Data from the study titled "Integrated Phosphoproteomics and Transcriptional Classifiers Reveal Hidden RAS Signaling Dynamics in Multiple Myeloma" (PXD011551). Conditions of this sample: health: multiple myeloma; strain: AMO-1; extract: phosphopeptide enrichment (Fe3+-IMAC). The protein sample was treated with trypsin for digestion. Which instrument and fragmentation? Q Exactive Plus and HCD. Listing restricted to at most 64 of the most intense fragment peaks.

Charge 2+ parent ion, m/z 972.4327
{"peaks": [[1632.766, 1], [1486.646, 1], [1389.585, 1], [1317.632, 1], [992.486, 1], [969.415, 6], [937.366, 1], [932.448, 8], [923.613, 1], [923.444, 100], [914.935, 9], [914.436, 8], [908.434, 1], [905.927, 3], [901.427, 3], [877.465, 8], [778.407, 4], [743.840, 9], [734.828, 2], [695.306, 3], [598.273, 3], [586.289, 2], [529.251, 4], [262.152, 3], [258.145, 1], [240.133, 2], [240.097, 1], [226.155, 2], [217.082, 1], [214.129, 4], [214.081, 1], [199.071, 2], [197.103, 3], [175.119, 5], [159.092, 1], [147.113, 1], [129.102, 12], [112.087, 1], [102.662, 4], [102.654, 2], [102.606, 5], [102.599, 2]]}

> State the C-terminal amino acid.
It is arginine (R).

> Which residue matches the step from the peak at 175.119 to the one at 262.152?
They sit 87.033 apart, and that matches serine (S) (residue mass 87.032).

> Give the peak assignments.
175.119 is y1+ | 262.152 is y2+ | 778.407 is y7+ | 877.465 is y8+ | 992.486 is y9+ | 214.129 is b2+ | 529.251 is b4+ | 1317.632 is y12-H3PO4+ | 1632.766 is y14-H3PO4+ | 197.103 is b2-NH3+ | 598.273 is b5-H3PO4+ | 969.415 is b8-H3PO4+ | 923.444 is precursor-H3PO4++ | 112.087 is imm(R-NH3) | 159.092 is imm(W)

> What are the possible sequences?
GRWES(+79.97)QQDVSQTTVSR
ID confidence: 99%
Competing matches: none found

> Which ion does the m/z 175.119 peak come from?
m/z 175.119, ion y1+, the last residue (R), charge 1+.